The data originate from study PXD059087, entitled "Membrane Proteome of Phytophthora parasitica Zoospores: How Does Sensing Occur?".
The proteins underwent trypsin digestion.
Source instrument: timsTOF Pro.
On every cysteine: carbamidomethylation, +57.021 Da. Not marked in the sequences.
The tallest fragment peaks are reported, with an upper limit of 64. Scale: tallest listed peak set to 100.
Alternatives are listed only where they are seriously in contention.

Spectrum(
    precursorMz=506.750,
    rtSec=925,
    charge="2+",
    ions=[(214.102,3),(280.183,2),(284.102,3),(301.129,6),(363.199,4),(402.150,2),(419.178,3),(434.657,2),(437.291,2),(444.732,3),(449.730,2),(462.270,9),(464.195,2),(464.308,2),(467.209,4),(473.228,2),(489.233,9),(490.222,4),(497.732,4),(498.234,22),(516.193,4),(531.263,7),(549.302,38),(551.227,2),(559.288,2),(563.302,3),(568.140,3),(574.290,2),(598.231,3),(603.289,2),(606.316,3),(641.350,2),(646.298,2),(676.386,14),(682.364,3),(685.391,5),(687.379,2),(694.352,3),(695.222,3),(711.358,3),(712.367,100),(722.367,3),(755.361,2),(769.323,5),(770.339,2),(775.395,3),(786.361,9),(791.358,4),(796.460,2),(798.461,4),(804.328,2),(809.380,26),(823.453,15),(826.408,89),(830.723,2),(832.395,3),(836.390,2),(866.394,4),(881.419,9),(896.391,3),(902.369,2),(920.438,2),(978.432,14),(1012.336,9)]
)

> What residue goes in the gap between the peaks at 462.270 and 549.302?
They sit 87.032 apart, and that matches serine (S) (residue mass 87.032).

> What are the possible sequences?
WNYSVSTR
Probability: 99%

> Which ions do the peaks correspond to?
{"284.102": "b2-NH3", "301.129": "b2", "363.199": "y3", "462.270": "y4", "464.195": "b3", "498.234": "precursor-NH3++", "549.302": "y5", "551.227": "b4", "694.352": "y6-H2O", "712.367": "y6", "809.380": "y7-NH3", "826.408": "y7"}

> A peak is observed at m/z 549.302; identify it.
It is y5 at m/z 549.302: the last 5 residues (SVSTR), charge 1+.

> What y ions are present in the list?
y3, y4, y5, y6 and y7.